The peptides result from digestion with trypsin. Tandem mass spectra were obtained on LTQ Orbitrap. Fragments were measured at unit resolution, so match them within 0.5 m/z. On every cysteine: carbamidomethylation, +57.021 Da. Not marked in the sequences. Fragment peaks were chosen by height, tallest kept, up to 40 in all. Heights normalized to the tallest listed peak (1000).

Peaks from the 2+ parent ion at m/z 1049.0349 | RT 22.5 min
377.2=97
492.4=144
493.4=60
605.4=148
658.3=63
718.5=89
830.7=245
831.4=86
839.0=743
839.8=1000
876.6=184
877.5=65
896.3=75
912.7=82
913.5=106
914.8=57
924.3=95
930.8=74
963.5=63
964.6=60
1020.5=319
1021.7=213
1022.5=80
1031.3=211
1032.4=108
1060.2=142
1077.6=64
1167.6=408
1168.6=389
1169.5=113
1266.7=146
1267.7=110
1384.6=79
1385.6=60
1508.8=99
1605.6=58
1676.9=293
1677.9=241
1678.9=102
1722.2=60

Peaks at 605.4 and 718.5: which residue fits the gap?
With a residue mass of 113.1, leucine or isoleucine (L/I) matches the gap of 113.1.

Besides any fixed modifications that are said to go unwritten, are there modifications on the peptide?
Modifications to report: none.

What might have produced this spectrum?
YSGLPANQVFGSGTILDTTR
Probability correct: 99%

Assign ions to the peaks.
y16^2 = 839.0, y11 = 1167.6, y10 = 1020.5, y16 = 1676.9, y16+i = 1677.9, y10+i = 1021.7, y8 = 876.6, y5 = 605.4, y12 = 1266.7, y4 = 492.4, y12+i = 1267.7, b9-NH3 = 913.5, y14 = 1508.8, y3 = 377.2, y18^2 = 924.3, y6 = 718.5, b8 = 831.4, y8+i = 877.5, b10 = 1077.6, y9 = 963.5, y4+i = 493.4

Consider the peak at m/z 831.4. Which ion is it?
The peak at m/z 831.4 is the ion b8, which here means the first 8 residues (YSGLPANQ), charge 1+.